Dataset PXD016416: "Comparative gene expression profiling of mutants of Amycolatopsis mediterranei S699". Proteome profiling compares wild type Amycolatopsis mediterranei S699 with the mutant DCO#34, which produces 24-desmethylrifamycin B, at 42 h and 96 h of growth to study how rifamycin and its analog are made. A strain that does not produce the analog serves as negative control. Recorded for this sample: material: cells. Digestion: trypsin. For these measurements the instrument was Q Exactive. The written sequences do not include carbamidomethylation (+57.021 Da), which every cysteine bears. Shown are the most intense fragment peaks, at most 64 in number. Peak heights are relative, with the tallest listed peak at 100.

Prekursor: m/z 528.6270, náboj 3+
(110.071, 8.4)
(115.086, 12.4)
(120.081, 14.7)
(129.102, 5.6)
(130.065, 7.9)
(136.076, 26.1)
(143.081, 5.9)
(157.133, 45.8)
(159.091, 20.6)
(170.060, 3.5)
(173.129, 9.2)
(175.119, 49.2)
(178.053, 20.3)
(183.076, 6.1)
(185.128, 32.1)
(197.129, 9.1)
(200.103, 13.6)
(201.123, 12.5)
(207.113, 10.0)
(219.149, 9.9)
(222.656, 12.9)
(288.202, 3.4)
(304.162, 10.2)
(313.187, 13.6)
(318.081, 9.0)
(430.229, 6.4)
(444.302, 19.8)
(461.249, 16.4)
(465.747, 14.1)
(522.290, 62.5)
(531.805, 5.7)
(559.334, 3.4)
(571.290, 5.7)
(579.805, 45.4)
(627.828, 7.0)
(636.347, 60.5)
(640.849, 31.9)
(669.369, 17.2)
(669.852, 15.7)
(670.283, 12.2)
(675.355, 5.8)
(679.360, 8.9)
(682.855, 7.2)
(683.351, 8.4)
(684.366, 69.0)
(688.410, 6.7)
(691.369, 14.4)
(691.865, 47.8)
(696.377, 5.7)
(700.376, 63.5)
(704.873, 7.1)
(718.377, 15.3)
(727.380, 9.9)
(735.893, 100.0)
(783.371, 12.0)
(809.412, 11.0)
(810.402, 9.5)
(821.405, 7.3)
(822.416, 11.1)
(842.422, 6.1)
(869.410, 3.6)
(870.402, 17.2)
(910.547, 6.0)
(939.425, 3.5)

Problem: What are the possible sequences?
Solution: IAQLDLAYHDIRR [0.99]

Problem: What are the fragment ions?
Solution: imm(H) = 110.071; imm(Y) = 136.076; a2 = 157.133; y1 = 175.119; b2 = 185.128; AQ internal = 200.103; y3++ = 222.656; b3 = 313.187; y6++ = 430.229; y3 = 444.302; y7++ = 465.747; y8++ = 522.290; y4 = 559.334; y9-NH3++ = 571.290; y9++ = 579.805; y10-NH3++ = 627.828; y10++ = 636.347; y5-NH3 = 679.360; y11-H2O++ = 691.369; y11-NH3++ = 691.865; y11++ = 700.376; y12-NH3++ = 727.380; y12++ = 735.893; y6-NH3 = 842.422

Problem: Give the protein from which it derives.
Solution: Pup--protein ligase (pafA, A0A9R0NZE2), residues 350 to 362.

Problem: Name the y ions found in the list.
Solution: y1, y3, y4, y6, y7, y8, y9, y10, y11 and y12.

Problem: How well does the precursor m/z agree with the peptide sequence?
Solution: The error is +0.8 ppm relative to the theoretical m/z of 528.6266.